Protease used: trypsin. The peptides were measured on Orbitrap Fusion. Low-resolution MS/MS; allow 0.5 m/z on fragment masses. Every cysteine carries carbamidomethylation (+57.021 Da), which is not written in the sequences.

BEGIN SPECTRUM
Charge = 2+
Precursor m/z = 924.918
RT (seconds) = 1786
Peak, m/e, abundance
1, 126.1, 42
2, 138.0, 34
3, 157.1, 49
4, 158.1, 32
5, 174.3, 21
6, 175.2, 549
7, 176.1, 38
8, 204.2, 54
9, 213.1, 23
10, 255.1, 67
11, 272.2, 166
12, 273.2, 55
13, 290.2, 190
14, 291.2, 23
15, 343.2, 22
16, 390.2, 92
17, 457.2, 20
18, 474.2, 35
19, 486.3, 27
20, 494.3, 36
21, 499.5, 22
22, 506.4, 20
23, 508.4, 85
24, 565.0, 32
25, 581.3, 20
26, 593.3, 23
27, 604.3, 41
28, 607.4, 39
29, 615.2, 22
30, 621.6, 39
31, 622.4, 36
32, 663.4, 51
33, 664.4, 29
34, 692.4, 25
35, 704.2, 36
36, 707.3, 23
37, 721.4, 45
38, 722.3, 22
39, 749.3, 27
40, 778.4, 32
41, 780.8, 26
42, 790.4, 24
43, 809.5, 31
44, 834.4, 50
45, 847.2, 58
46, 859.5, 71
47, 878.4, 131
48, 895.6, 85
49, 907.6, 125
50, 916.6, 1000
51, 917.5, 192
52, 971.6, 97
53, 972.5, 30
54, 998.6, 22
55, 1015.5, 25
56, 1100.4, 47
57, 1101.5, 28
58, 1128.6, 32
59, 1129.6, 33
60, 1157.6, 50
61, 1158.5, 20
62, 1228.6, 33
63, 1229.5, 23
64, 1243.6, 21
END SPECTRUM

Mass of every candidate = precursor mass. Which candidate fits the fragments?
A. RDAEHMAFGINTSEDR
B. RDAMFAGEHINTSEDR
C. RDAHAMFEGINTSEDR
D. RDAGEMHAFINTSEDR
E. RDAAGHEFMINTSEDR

RDAMFAGEHINTSEDR, listed as B.

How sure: almost certain, 99%
Annotated peaks:
175.2	y1
290.2	y2
272.2	b2
878.4	b8
971.6	y8
508.4	b9++
255.1	b2-NH3
1157.6	y10
834.4	y7
157.1	y1-H2O
1100.4	y9
604.3	b5-NH3
607.4	y5
704.2	y6-NH3
474.2	b4
1228.6	y11
1128.6	b10
972.5	y8 M+1
1101.5	y9 M+1
749.3	b7
486.3	y8++
1015.5	b9
692.4	b6
593.3	a5
1229.5	y11 M+1
343.2	b3
506.4	y4
1158.5	y10 M+1
457.2	b4-NH3